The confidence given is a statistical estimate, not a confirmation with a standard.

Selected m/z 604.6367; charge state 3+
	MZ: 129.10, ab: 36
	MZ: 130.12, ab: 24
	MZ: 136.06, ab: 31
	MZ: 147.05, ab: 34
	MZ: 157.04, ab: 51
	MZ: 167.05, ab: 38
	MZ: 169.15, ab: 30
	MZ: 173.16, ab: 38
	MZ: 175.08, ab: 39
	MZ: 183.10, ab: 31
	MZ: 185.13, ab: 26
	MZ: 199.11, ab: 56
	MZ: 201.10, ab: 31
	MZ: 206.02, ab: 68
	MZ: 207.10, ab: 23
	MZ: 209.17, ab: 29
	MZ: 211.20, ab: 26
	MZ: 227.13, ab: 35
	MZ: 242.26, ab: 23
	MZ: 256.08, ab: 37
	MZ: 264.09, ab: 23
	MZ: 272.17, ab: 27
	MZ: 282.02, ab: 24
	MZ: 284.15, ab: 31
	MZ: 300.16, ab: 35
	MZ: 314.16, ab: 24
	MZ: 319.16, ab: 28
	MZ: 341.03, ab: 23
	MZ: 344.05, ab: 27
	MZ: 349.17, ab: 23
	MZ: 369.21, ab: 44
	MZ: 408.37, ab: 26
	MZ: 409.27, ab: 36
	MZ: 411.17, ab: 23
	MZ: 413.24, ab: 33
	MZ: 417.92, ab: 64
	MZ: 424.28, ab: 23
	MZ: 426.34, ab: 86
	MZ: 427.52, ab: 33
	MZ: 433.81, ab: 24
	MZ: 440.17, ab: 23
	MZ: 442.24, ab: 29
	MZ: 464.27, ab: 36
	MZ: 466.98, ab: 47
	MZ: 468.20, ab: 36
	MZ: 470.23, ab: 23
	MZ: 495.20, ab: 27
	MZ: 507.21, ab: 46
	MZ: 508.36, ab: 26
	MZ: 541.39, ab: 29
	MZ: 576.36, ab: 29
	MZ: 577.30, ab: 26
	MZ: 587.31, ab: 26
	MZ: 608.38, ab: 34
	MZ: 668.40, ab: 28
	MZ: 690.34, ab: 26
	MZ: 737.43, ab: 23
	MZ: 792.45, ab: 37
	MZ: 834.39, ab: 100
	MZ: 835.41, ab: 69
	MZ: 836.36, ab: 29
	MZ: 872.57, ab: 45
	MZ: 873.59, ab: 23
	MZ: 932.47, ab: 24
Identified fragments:
* 175.08 = y1 +R
* 272.17 = y2 +P
* 426.34 = y4 +PG
* 932.47 = y8
* 466.98 = y8++
* 284.15 = b3 +VPS
* 413.24 = b4 +E
* 668.40 = b7 +PSA
* 157.04 = y1-H2O
* 495.20 = y5-H3PO4
* 737.43 = y7-H3PO4
* 169.15 = a2
* 256.08 = a3
* 608.38 = y11++ or y6-H3PO4
* 427.52 = y4 13C
Sequence: VPSEPSALVPELS(ph)PGPR, 0.99
Theoretical neutral mass: 1810.8866 Da
Intensity explained: 25%
Backbone bonds with an ion: 7 of 16
Order not fixed by the main ion series: V1-S3, P5-A7, L8-V9, P10-S13, P14-G15

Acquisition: Material from Mus musculus was analysed. Tandem mass spectra were obtained on Orbitrap Fusion Lumos. Fragment tolerance: 0.5 m/z.